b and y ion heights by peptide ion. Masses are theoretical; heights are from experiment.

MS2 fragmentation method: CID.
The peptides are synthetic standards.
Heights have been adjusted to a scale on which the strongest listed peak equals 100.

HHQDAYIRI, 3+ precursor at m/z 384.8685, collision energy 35
132.1019 (3) "y1"
138.0662 (1) "b2 2+"
201.1472 (3) "y3 2+"
202.0955 (7) "b3 2+"
259.6089 (100) "b4 2+"
275.1251 (21) "b2"
282.6788 (17) "y4 2+"
288.2030 (14) "y2"
295.1275 (67) "b5 2+"
318.1974 (4) "y5 2+"
375.7109 (16) "y6 2+"
376.6592 (9) "b6 2+"
401.2871 (65) "y3"
403.1837 (3) "b3"
433.2012 (2) "b7 2+"
439.7402 (9) "y7 2+"
508.2696 (1) "y8 2+"
511.2518 (25) "b8 2+"
518.2106 (13) "b4"
564.3504 (65) "y4"
589.2477 (24) "b5"
635.3875 (15) "y5"
750.4145 (2) "y6"
752.3110 (2) "b6"
865.3951 (1) "b7"

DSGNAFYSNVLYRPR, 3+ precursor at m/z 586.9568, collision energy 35
175.1190 (3) "y1"
203.0663 (6) "b2"
214.6400 (1) "y3 2+"
260.0877 (1) "b3"
272.1717 (2) "y2"
296.1717 (1) "y4 2+"
352.7137 (2) "y5 2+"
374.1306 (6) "b4"
402.2480 (2) "y6 2+"
428.2728 (9) "y3"
445.1678 (13) "b5"
459.2694 (5) "y7 2+"
502.7854 (22) "y8 2+"
584.3171 (2) "y9 2+"
591.3362 (1) "y4"
592.2361 (2) "b6"
657.8513 (100) "y10 2+"
693.3699 (52) "y11 2+"
704.4202 (2) "y5"
744.3493 (1) "b13 2+"
750.3913 (19) "y12 2+"
755.2995 (5) "b7"
778.9020 (82) "y13 2+"
792.8757 (1) "b14 2+"
803.4886 (1) "y6"
822.4181 (1) "y14 2+"
842.3315 (1) "b8"
917.5316 (1) "y7"
956.3745 (1) "b9"
1004.5636 (1) "y8"
1055.4429 (1) "b10"
1168.5270 (1) "b11"

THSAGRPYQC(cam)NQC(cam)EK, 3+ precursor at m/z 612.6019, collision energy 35
199.0951 (1) "b4 2+"
227.6059 (1) "b5 2+"
239.1139 (15) "b2"
276.1554 (1) "y2"
326.1459 (2) "b3"
339.6474 (1) "y5 2+"
354.1828 (1) "b7 2+"
397.1830 (1) "b4"
435.7145 (1) "b8 2+"
436.1860 (1) "y3"
454.2045 (1) "b5"
499.7438 (1) "b9 2+"
564.2446 (2) "y4"
565.2237 (1) "y8 2+"
678.2875 (1) "y5"
691.8006 (1) "y10 2+"
720.3113 (5) "y11 2+"
755.8299 (27) "y12 2+"
780.8252 (1) "b13 2+"
799.3459 (100) "y13 2+"
838.3182 (1) "y6"
845.3464 (3) "b14 2+"
870.4217 (1) "b8"
966.3768 (1) "y7"
998.4802 (1) "b9"
1129.4401 (1) "y8"
1226.4929 (1) "y9"
1382.5940 (1) "y10"

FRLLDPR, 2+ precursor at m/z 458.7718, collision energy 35
175.1190 (5) "y1"
250.6450 (1) "y4 2+"
272.1717 (85) "y2"
304.1768 (1) "b2"
307.1870 (1) "y5 2+"
323.1896 (1) "b5 2+"
371.7159 (1) "b6 2+"
385.2376 (1) "y6 2+"
387.1987 (1) "y3"
417.2609 (1) "b3"
500.2827 (1) "y4"
530.3449 (1) "b4"
613.3668 (1) "y5"
645.3719 (100) "b5"
742.4246 (1) "b6"
769.4679 (1) "y6"

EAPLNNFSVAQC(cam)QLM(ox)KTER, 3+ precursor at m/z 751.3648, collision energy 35
298.1397 (1) "b3"
304.1616 (1) "y2"
340.6734 (1) "y5 2+"
397.2155 (1) "y6 2+"
405.2092 (1) "y3"
411.2238 (2) "b4"
461.2448 (1) "y7 2+"
525.2667 (2) "b5"
533.3042 (1) "y4"
541.2601 (3) "y8 2+"
605.2894 (7) "y9 2+"
639.3097 (3) "b6"
640.8079 (17) "y10 2+"
680.3396 (6) "y5"
690.3421 (8) "y11 2+"
733.8582 (75) "y12 2+"
786.3781 (1) "b7"
793.4236 (1) "y6"
807.3923 (72) "y13 2+"
864.4138 (99) "y14 2+"
873.4101 (1) "b8"
921.4353 (100) "y15 2+"
921.4822 (100) "y7"
972.4785 (1) "b9"
974.9664 (1) "b17 2+"
977.9773 (19) "y16 2+"
1039.4877 (1) "b18 2+"
1062.0222 (1) "y18 2+"
1081.5128 (1) "y8"
1171.5742 (1) "b11"
1209.5714 (1) "y9"

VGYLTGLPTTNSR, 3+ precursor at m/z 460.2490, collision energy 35
157.0972 (3) "b2"
175.1190 (3) "y1"
239.1244 (2) "y4 2+"
262.1510 (1) "y2"
320.1605 (4) "b3"
338.1747 (100) "y6 2+"
376.1939 (6) "y3"
394.7167 (9) "y7 2+"
423.2274 (2) "y8 2+"
433.2445 (12) "b4"
477.2416 (7) "y4"
530.2933 (16) "y10 2+"
534.2922 (4) "b5"
578.2892 (5) "y5"
591.3137 (6) "b6"
611.8250 (2) "y11 2+"
675.3420 (13) "y6"
704.3978 (16) "b7"
788.4261 (1) "y7"
801.4505 (1) "b8"
845.4476 (1) "y8"
902.4982 (1) "b9"

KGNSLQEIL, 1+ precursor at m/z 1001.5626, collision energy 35
300.1666 (1) "b3"
387.1987 (1) "b4"
500.2827 (8) "b5"
502.2871 (3) "y4"
615.3712 (1) "y5"
628.3413 (14) "b6"
702.4033 (1) "y6"
757.3839 (27) "b7"
816.4462 (1) "y7"
870.4680 (100) "b8"
873.4677 (3) "y8"

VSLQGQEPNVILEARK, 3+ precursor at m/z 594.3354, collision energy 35
187.1077 (1) "b2"
252.1505 (1) "y4 2+"
300.1918 (1) "b3"
303.2139 (1) "y2"
308.6925 (1) "y5 2+"
365.2345 (1) "y6 2+"
374.2510 (1) "y3"
414.7687 (1) "y7 2+"
428.2504 (5) "b4"
485.2718 (1) "b5"
503.2936 (1) "y4"
584.8379 (6) "y10 2+"
613.3304 (1) "b6"
616.3777 (2) "y5"
648.8671 (9) "y11 2+"
677.3779 (100) "y12 2+"
729.4617 (1) "y6"
741.4072 (46) "y13 2+"
797.9492 (21) "y14 2+"
817.9467 (1) "b15 2+"
828.5302 (1) "y7"
839.4258 (1) "b8"
841.4652 (14) "y15 2+"
942.5731 (1) "y8"
953.4687 (1) "b9"
1039.6259 (1) "y9"
1052.5371 (1) "b10"
1165.6212 (1) "b11"
1168.6685 (1) "y10"
1278.7052 (1) "b12"
1296.7271 (1) "y11"
1353.7485 (1) "y12"
1407.7478 (1) "b13"

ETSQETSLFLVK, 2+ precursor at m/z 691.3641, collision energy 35
231.0975 (7) "b2"
246.1812 (14) "y2"
318.1296 (2) "b3"
359.2653 (55) "y3"
446.1881 (7) "b4"
468.7737 (3) "y8 2+"
506.3337 (74) "y4"
532.8030 (9) "y9 2+"
575.2308 (12) "b5"
576.3190 (33) "y10 2+"
619.4178 (24) "y5"
626.8428 (9) "y11 2+"
676.2784 (8) "b6"
706.4498 (63) "y6"
763.3104 (2) "b7"
807.4974 (100) "y7"
876.3945 (11) "b8"
936.5400 (66) "y8"
1023.4630 (9) "b9"
1064.5986 (11) "y9"
1136.5470 (7) "b10"
1151.6306 (34) "y10"
1235.6154 (20) "b11"
1252.6783 (1) "y11"

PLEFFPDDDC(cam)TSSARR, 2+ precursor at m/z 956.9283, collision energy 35
331.2201 (1) "y2"
340.1867 (22) "b3"
402.2572 (3) "y3"
476.7169 (13) "y8 2+"
487.2551 (29) "b4"
489.2892 (4) "y4"
534.2303 (23) "y9 2+"
576.3212 (3) "y5"
591.7438 (4) "y10 2+"
634.3235 (49) "b5"
640.2702 (22) "y11 2+"
677.3689 (5) "y6"
713.8044 (15) "y12 2+"
731.3763 (4) "b6"
787.3386 (85) "y13 2+"
837.3995 (100) "y7"
846.4033 (37) "b7"
851.8599 (16) "y14 2+"
908.4020 (15) "y15 2+"
952.4265 (1) "y8"
961.4302 (5) "b8"
1067.4535 (55) "y9"
1076.4572 (48) "b9"
1182.4803 (1) "y10"
1236.4878 (2) "b10"
1279.5332 (14) "y11"
1337.5354 (1) "b11"
1424.5675 (1) "b12"
1426.6016 (2) "y12"
1511.5995 (1) "b13"
1573.6699 (1) "y13"
1582.6366 (1) "b14"
1702.7125 (1) "y14"
1738.7377 (12) "b15"

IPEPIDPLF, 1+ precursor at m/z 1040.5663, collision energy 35
340.1867 (5) "b3"
376.2231 (7) "y3"
437.2395 (10) "b4"
491.2500 (5) "y4"
550.3235 (6) "b5"
604.3341 (1) "y5"
665.3505 (100) "b6"
701.3868 (38) "y6"
762.4033 (3) "b7"
830.4294 (3) "y7"
875.4873 (17) "b8"
927.4822 (10) "y8"

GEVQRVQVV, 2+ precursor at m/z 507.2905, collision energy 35
187.0713 (2) "b2"
217.1547 (10) "y2"
285.6534 (1) "b5 2+"
286.1397 (3) "b3"
335.1876 (1) "b6 2+"
345.2133 (4) "y3"
364.7243 (1) "y6 2+"
399.2169 (8) "b7 2+"
414.1983 (13) "b4"
414.2585 (13) "y7 2+"
444.2816 (3) "y4"
448.7511 (100) "b8 2+"
570.2994 (5) "b5"
600.3828 (5) "y5"
669.3679 (13) "b6"
728.4413 (6) "y6"
797.4265 (23) "b7"
827.5098 (2) "y7"
896.4948 (3) "b8"

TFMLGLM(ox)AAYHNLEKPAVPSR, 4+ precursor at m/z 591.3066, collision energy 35
175.1190 (1) "y1"
180.1055 (1) "y3 2+"
249.1234 (6) "b2"
252.1572 (1) "y7 3+"
262.1510 (1) "y2"
265.1583 (1) "y5 2+"
295.1714 (1) "y8 3+"
313.6847 (1) "y6 2+"
359.2037 (1) "y3"
377.7321 (1) "y7 2+"
380.1638 (3) "b3"
442.2534 (1) "y8 2+"
458.2722 (1) "y4"
493.2479 (2) "b4"
494.6002 (1) "y13 3+"
498.7955 (1) "y9 2+"
518.2792 (1) "y14 3+"
550.2694 (1) "b5"
555.8170 (1) "y10 2+"
567.2910 (3) "y15 3+"
579.6215 (1) "b15 3+"
604.9857 (1) "y16 3+"
624.3464 (33) "y11 2+"
626.3621 (1) "y6"
626.7963 (1) "b11 2+"
635.6514 (1) "b17 3+"
663.3535 (1) "b6"
668.6743 (1) "b18 3+"
701.0251 (1) "b19 3+"
705.8781 (100) "y12 2+"
730.0358 (1) "b20 3+"
740.3598 (1) "b13 2+"
741.3966 (1) "y13 2+"
754.3905 (2) "y20 3+"
754.4570 (2) "y7"
776.9152 (1) "y14 2+"
804.8811 (1) "b14 2+"
810.3889 (1) "b7"
850.4329 (1) "y15 2+"
868.9286 (1) "b15 2+"
881.4260 (1) "b8"
883.4996 (1) "y8"
906.9749 (1) "y16 2+"
935.4857 (1) "y17 2+"
952.4631 (1) "b9"
952.9735 (1) "b17 2+"
1002.5077 (1) "b18 2+"
1094.5502 (1) "b20 2+"
1110.6266 (1) "y10"
1115.5264 (1) "b10"
1131.0822 (1) "y20 2+"
1252.5853 (1) "b11"
1366.6283 (1) "b12"
1479.7123 (1) "b13"
1481.7859 (1) "y13"
1608.7549 (1) "b14"

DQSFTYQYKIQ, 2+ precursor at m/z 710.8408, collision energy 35
244.0928 (8) "b2"
260.1605 (7) "y2"
331.1248 (2) "b3"
340.1923 (2) "y5 2+"
388.2554 (5) "y3"
472.2478 (5) "y7 2+"
478.1932 (2) "b4"
551.3188 (8) "y4"
579.2409 (18) "b5"
581.2642 (19) "b9 2+"
589.2980 (7) "y9 2+"
637.8062 (72) "b10 2+"
653.3273 (33) "y10 2+"
679.3774 (41) "y5"
742.3043 (2) "b6"
842.4407 (8) "y6"
870.3629 (6) "b7"
943.4883 (8) "y7"
1033.4261 (4) "b8"
1090.5568 (3) "y8"
1161.5211 (11) "b9"
1177.5887 (9) "y9"
1274.6052 (100) "b10"
1305.6473 (1) "y10"